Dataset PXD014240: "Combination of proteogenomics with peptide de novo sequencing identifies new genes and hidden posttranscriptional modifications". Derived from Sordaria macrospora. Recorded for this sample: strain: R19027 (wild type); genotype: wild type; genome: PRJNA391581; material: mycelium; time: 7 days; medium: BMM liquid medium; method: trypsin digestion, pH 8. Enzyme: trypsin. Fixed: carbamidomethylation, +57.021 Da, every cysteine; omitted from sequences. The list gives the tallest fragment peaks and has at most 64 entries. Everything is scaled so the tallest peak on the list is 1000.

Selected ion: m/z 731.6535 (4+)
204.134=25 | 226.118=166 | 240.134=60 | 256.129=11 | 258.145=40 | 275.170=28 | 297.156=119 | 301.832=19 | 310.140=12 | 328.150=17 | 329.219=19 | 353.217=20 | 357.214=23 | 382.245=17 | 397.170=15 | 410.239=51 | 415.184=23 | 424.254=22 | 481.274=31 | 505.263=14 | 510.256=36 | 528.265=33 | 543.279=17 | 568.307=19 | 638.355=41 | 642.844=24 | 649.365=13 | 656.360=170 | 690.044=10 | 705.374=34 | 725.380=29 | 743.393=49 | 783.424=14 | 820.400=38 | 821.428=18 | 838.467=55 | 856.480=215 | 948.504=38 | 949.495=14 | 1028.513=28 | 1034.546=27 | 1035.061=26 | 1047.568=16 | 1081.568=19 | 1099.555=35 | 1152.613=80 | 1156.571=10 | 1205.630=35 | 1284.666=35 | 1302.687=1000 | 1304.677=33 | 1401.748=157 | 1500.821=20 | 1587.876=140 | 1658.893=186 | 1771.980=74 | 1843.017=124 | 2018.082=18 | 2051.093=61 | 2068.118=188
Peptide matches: {"TVKPTESIPQAIASVVPGTVKDSITEAGK": "high, 99%"}
Formula: C128H219N33O44; Explained intensity: 90%; Backbone bonds with an ion: 19 of 28; Source protein: Uncharacterized protein (SMACR_06292, A0A8S8ZWH9); Residues: 617-645; Order not fixed by the main ion series: T1-K3, P4-E6, P9-Q10, G18-T19, S23-I24, T25-E26, G28-K29
What each peak is: 204.13 y2 | 275.17 y3 | 505.26 y5 | 705.37 y7 | 820.40 y8 | 948.50 y9 | 1047.57 y10 | 1205.63 y12 | 1302.69 y13 | 1401.75 y14 | 1500.82 y15 | 1587.88 y16 | 1658.89 y17 | 1771.98 y18 | 1843.02 y19 | 2068.12 y21 | 690.04 y21(3+) | 329.22 b3 | 656.36 b6 | 743.39 b7 | 856.48 b8 | 1081.57 b10 | 1152.61 b11 | 258.15 y3-NH3 | 1284.67 y13-H2O | 642.84 y13-H2O(2+) | 821.43 y17-NH3(2+) | 2051.09 y21-NH3 | 638.36 b6-H2O | 725.38 b7-H2O | 838.47 b8-H2O | 568.31 b11-NH3(2+) | 226.12 internal-PQ | 256.13 internal-PGT | 297.16 internal-PQA | 310.14 internal-PTE-H2O | 328.15 internal-PTE | 353.22 internal-VVPG | 357.21 internal-ASVV | 410.24 internal-IPQA | 415.18 internal-PTES | 481.27 internal-PQAIA | 528.27 internal-PTESI